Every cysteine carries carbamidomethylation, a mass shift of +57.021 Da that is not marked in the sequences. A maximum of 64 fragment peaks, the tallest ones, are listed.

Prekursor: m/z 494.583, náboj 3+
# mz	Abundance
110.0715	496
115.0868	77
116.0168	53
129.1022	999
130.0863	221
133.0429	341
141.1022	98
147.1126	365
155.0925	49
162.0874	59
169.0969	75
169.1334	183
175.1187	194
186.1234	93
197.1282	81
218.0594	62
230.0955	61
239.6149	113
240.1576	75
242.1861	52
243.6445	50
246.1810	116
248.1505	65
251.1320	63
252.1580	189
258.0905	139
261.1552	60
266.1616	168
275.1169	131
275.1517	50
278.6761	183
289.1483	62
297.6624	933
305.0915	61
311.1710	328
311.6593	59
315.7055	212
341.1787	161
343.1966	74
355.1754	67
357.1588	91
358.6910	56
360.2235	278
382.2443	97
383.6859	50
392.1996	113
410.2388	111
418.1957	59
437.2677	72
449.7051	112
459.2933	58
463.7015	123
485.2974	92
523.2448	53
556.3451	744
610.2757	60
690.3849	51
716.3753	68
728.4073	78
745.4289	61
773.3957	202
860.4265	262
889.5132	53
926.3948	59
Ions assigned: {"y1-H2O": 129.10, "y5": 556.35, "imm. H": 110.07, "y1": 147.11, "imm. C(cam)": 133.04, "internal-PVN": 311.17, "y3": 360.22, "y8": 860.43, "y1-NH3": 130.09, "y7": 773.40, "y5^2": 278.68, "b2": 266.16, "b8^2": 463.70, "y2": 246.18, "internal-PVNV": 410.24, "internal-PCV": 357.16, "y3-NH3": 343.20, "y6": 716.38, "b6^2": 355.18, "b2-H2O": 248.15, "internal-SGC": 305.09, "b11-NH3^2": 610.28, "b5^2": 311.66, "b8": 926.39, "y4": 459.29, "y6^2": 358.69, "b4": 523.24, "b7^2": 383.69}
Top hit: HKPCVSGCPVNVK (99%)
Intensity explained: 58%; Bonds covered: 10 of 12; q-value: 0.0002; From protein: Glutamate synthase (NADPH), homotetrameric (Cthe_0372, A3DCD1); Protein positions: 47-59; Taxon: Acetivibrio thermocellus; Order taken from the database: H1-K2, P3-C4

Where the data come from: Recorded for this sample: organism: SEM1b microbial consortium (Ruminiclostridium thermocellum, Coprothermobacter proteolyticus, Methanothermobacter thermautotrophicus and others); material: cells from culture; medium: spruce cellulose medium; time: 23 h. Protein digestion was performed with trypsin. Mass spectrometer Q Exactive, fragmentation HCD.